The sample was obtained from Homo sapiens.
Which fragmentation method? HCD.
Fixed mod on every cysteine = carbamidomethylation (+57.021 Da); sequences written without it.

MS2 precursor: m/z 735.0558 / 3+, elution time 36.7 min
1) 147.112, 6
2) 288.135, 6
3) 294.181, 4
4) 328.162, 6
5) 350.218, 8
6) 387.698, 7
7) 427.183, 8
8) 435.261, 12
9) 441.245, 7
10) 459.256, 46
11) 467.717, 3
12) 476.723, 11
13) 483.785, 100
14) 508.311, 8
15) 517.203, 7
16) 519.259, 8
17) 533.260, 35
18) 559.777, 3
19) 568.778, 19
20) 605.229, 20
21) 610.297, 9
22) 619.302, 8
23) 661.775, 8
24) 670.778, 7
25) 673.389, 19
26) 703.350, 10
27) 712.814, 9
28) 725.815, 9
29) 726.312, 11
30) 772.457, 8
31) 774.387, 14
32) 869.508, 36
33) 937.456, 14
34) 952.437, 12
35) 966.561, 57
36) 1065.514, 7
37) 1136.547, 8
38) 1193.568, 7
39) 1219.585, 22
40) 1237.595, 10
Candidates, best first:
- LVHTDHAYQATPPVTIPGSAK, 99%
Mods: none
Formula: C99H155N27O30
Calculated monoisotopic mass: 2202.1433 Da
Precursor mass error: +1.0 ppm
Intensity explained: 79%
Bonds covered: 12 of 20
Stretches of unproven order: L1-H3, T4-H6, T15-I16, P17-A20
Fragment matches:
y1 147.112
y5 459.256
y7 673.389
y8 772.457
y9 869.508
y9(2+) 435.261
y10 966.561
y10(2+) 483.785
b3 350.218
b6 703.350
b7 774.387
b7(2+) 387.698
b8 937.456
b9 1065.514
b9(2+) 533.260
b10 1136.547
b10(2+) 568.778
b11 1237.595
b11(2+) 619.302
y5-H2O 441.245
b10-H2O(2+) 559.777
b11-H2O 1219.585
b11-H2O(2+) 610.297
int. PPV 294.181
int. PPVTI 508.311